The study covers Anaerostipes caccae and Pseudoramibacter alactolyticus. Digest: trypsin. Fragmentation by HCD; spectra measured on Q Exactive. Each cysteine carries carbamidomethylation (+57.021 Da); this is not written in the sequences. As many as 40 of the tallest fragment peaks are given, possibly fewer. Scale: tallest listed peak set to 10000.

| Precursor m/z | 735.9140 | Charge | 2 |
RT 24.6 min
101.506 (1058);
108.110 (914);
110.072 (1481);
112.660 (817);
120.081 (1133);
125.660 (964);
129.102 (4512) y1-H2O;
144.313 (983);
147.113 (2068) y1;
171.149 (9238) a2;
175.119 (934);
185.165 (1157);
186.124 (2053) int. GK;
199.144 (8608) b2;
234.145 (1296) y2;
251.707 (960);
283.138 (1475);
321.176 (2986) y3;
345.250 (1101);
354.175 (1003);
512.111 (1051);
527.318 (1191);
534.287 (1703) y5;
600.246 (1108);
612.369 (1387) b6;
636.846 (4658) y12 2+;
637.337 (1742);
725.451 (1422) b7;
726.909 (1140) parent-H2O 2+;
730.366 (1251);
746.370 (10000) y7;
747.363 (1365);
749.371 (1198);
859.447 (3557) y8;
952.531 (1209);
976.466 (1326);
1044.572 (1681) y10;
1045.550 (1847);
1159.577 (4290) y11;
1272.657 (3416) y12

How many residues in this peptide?
14 amino acid residues.

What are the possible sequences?
VVIDGKLPDNVSSK
Assignment confidence: high
Other candidates: none

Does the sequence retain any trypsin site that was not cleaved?
1 altogether: after K6.